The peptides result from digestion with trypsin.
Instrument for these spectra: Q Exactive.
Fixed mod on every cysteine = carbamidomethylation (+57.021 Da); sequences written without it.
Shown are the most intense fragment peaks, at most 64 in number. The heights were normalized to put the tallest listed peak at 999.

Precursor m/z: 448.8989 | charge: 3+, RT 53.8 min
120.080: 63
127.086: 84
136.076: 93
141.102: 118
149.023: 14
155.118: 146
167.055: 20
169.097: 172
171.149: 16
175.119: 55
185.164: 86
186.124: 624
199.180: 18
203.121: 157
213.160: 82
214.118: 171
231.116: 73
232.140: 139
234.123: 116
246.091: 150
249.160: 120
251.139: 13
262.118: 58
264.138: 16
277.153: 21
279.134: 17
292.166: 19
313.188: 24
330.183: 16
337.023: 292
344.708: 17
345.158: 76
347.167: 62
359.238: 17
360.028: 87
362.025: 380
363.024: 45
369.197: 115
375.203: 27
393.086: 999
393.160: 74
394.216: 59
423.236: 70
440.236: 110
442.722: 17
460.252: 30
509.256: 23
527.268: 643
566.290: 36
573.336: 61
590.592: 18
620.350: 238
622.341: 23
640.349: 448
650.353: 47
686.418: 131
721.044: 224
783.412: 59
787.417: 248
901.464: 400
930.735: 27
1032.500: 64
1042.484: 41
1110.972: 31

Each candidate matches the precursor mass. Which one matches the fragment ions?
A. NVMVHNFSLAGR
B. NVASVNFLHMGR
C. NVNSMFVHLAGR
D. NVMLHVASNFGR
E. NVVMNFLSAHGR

E, sequence NVVMNFLSAHGR. A count of matched b and y ions gives 7 for A, 4 for B, 4 for C, 5 for D and 14 for E.

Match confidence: almost certain, 99%
Fragment matches: y5 at 527.27, a2 at 186.12, y6 at 640.35, y8 at 901.46, y7 at 787.42, b2 at 214.12, int. VM-CO at 203.12, int. MN at 246.09, y2 at 232.14, int. NF-CO at 234.12, y3 at 369.20, y4 at 440.24, int. VMN at 345.16, int. MNF at 393.16, int. VM at 231.12, y9 at 1032.50, Imm-F at 120.08, y7(2+) at 394.22, int. NF at 262.12, y1 at 175.12, y10(2+) at 566.29, int. NFL at 375.20, b3 at 313.19, y6-H2O at 622.34, y5-H2O at 509.26, y8-NH3(2+) at 442.72, y5(2+) at 264.14, int. VVM at 330.18